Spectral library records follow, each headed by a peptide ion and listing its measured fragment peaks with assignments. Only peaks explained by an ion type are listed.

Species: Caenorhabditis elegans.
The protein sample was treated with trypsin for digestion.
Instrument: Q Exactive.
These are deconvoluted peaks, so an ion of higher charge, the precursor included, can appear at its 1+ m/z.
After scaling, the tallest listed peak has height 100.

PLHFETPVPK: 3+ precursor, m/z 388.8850
147.113 = 19 <y1>;
169.133 = 9 <internal PV-CO>;
197.129 = 2 <internal PV>;
220.647 = 14 <y4²⁺>;
226.155 = 17 <y2-H2O>;
227.140 = 2 <y2-NH3>;
244.166 = 100 <y2>;
251.151 = 7 <internal LH>;
285.135 = 4 <internal HF>;
312.660 = 11 <b5²⁺>;
348.202 = 28 <b3>;
354.179 = 13 <b6-H2O²⁺>;
363.186 = 3 <b6²⁺>;
398.216 = 2 <internal LHF>;
402.706 = 7 <b7-H2O²⁺>;
411.710 = 7 <b7²⁺>;
440.287 = 14 <y4>;
495.268 = 4 <b4>;
541.335 = 5 <y5>;
624.315 = 4 <b5>;
707.352 = 7 <b6-H2O>;
725.366 = 15 <b6>
Probability correct: 0.99